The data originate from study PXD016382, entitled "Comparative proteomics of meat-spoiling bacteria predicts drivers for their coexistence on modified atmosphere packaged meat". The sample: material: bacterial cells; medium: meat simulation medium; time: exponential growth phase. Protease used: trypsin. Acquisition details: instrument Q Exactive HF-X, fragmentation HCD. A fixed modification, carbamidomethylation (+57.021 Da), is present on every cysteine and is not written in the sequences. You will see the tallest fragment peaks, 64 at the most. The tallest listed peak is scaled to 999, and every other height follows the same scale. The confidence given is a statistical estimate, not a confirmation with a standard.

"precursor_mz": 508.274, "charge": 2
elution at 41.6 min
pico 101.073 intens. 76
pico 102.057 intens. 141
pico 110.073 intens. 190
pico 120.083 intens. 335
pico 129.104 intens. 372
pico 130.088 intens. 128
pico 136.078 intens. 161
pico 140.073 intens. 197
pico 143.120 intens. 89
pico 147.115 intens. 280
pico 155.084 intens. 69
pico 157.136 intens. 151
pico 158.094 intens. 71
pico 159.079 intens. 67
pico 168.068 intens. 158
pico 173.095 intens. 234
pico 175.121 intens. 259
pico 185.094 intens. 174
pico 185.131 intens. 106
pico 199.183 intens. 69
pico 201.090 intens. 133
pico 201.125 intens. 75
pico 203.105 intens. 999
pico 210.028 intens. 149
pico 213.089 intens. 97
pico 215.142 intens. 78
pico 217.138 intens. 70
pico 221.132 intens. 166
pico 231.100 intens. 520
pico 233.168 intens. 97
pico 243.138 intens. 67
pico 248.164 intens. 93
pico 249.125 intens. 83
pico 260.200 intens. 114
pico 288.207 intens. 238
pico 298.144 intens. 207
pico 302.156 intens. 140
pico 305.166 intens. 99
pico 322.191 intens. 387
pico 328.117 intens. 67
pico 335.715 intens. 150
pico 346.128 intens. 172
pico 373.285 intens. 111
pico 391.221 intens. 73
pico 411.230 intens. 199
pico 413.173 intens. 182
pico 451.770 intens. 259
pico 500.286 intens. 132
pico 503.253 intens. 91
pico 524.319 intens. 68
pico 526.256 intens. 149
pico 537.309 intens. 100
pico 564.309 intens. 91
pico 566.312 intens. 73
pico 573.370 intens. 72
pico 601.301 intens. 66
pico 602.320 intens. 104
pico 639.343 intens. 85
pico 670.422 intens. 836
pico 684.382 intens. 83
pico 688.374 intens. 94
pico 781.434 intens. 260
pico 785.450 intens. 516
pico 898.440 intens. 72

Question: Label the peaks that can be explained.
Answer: 102.06 imm. E, 129.10 y1-H2O, 130.09 y1-NH3, 147.12 y1, 203.11 a2, 213.09 b2-H2O, 231.10 b2, 260.20 y2, 298.14 internal PAE, 328.12 b3-H2O, 335.72 y6 2+, 346.13 b3, 373.29 y3, 411.23 internal PAEI, 413.17 internal EDPA, 573.37 y5, 670.42 y6, 785.45 y7

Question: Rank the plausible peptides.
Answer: TEDPAEILK, probability 0.99

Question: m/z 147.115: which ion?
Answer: The signal at m/z 147.115 corresponds to y1, namely the last residue (K), charge 1+.

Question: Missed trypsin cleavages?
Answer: Zero missed sites.

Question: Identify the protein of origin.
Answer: UDP-N-acetylmuramoyl-L-alanyl-D-glutamate--2,6-diaminopimelate ligase (murE, A0A7Z8CWH6, Carnobacterium divergens), residues 413 to 421.

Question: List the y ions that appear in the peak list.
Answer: y1, y2, y3, y5, y6 and y7.